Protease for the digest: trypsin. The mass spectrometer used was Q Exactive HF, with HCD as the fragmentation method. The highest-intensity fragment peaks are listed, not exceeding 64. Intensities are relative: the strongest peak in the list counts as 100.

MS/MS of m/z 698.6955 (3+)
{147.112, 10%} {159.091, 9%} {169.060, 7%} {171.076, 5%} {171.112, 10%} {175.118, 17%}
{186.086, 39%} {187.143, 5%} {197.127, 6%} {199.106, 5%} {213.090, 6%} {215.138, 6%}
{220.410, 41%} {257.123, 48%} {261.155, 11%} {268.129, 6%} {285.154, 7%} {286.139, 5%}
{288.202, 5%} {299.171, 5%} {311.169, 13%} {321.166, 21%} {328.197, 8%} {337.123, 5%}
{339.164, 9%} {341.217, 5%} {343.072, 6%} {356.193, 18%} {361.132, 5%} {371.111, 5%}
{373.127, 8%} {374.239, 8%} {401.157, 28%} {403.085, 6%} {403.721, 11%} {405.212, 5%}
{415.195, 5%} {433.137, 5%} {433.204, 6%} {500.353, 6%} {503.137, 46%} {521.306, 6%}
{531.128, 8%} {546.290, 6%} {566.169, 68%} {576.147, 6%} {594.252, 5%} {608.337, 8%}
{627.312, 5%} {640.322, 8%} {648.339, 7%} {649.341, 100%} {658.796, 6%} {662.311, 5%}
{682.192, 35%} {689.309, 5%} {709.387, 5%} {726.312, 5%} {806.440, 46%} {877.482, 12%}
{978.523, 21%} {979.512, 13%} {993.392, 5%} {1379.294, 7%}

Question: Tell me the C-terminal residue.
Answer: K, lysine.

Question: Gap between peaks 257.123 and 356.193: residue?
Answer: The gap equals 99.070 and corresponds to valine (V), which has a residue mass of 99.068.

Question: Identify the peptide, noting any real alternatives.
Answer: ANAVVDSGTSTITAPTSFLNK
ID confidence: 99%

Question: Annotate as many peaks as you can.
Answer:
y1: 147.11
y2: 261.16
y3: 374.24
y4: 521.31
y5: 608.34
y6: 709.39
y7: 806.44
y7^2: 403.72
y8: 877.48
y9: 978.52
b2: 186.09
b3: 257.12
b4: 356.19
b2-NH3: 169.06
b4-NH3: 339.16
a4: 328.20
int PTS-H2O: 268.13
int NAV: 285.15
int PTS: 286.14
int DSGT: 361.13
int PTSF: 433.20
int PTSFL: 546.29

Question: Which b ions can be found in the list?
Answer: b2, b3 and b4.

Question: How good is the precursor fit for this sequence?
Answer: Calc. m/z 698.6953, error +0.3 ppm.

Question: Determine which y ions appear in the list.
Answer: y1, y2, y3, y4, y5, y6, y7, y8 and y9.